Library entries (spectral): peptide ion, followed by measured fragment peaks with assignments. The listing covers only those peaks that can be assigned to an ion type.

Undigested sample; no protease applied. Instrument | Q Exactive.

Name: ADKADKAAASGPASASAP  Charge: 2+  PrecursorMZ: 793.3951
159.077; 15 (a2)
187.108; 72 (y2)
226.118; 31 (GPA internal)
242.114; 24 (SGP internal)
256.129; 18 (y3-H2O)
297.156; 20 (b3-H2O)
313.151; 34 (ASGP internal)
368.193; 22 (b4-H2O)
501.229; 58 (b5)
577.794; 26 (b13++)
612.304; 71 (b6-NH3)
621.310; 61 (b14++)
629.326; 31 (b6)
647.823; 27 (b15-H2O++)
656.829; 37 (b15++)
691.340; 84 (b16-H2O++)
700.357; 74 (b7)
727.357; 35 (b17-NH3++)
735.862; 28 (b17++)
771.403; 30 (b8)
842.435; 100 (b9)
929.472; 36 (b10)
986.484; 26 (b11)
1154.579; 87 (b13)
Certainty: confident, 99%

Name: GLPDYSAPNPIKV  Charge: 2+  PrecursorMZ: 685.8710
143.118; 39 (a2)
171.113; 5 (b2)
183.150; 15 (LP-CO internal)
185.092; 30 (PD-CO internal)
211.144; 11 (LP internal)
212.103; 27 (PN internal)
213.087; 100 (PD internal)
229.155; 16 (y2-NH3)
246.181; 58 (y2)
251.103; 4 (YS internal)
309.156; 11 (PNP internal)
339.240; 22 (PIK internal)
376.150; 32 (PDY internal)
422.240; 36 (PNPI internal)
456.318; 36 (y4)
463.182; 15 (PDYS internal)
534.222; 22 (PDYSA internal)
550.335; 12 (PNPIK internal)
570.361; 4 (y5)
600.817; 49 (y11++)
650.391; 4 (y6-NH3)
667.415; 86 (y6)
738.452; 31 (y7)
825.483; 63 (y8)
988.548; 66 (y9)
1103.575; 68 (y10)
1200.625; 34 (y11)
Certainty: confident, 99%

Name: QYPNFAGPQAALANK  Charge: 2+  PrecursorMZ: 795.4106
184.108; 7 (PN-CO internal)
212.103; 87 (PN internal)
219.112; 13 (FA internal)
226.119; 16 (PQ internal)
244.129; 11 (y2-NH3)
261.156; 15 (y2)
264.135; 75 (a2)
274.119; 28 (b2-H2O)
283.141; 6 (GPQ internal)
292.129; 20 (b2)
297.156; 17 (PQA internal)
332.193; 29 (y3)
354.178; 7 (AGPQ internal)
359.172; 49 (PNF internal)
368.193; 4 (PQAA internal)
430.210; 19 (PNFA internal)
445.277; 21 (y4)
481.276; 5 (PQAAL internal)
486.199; 18 (b4-NH3)
516.313; 21 (y5)
587.353; 12 (y6)
632.285; 4 (b5-H2O)
633.267; 17 (b5-NH3)
649.846; 38 (y13++)
786.404; 19 (prec-H2O++)
812.463; 40 (y8)
869.485; 100 (y9)
940.522; 54 (y10)
1087.593; 41 (y11)
1127.532; 6 (b11-H2O)
1201.639; 25 (y12)
1240.620; 5 (b12-H2O)
1281.661; 7 (y13-NH3)
1298.688; 77 (y13)
Certainty: confident, 99%

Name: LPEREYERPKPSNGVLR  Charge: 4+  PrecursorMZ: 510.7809
175.119; 21 (y1)
288.203; 17 (y2)
299.134; 7 (PSN internal)
387.271; 8 (y3)
444.292; 39 (y4)
482.512; 7 (y16++++)
506.529; 25 (prec-NH3++++)
558.337; 24 (y5)
610.661; 6 (y15+++)
627.354; 7 (y6-H2O)
643.010; 100 (y16+++)
645.367; 14 (y6)
649.847; 18 (b10++)
732.878; 6 (b12-H2O++)
742.426; 6 (y7)
Certainty: confident, 99%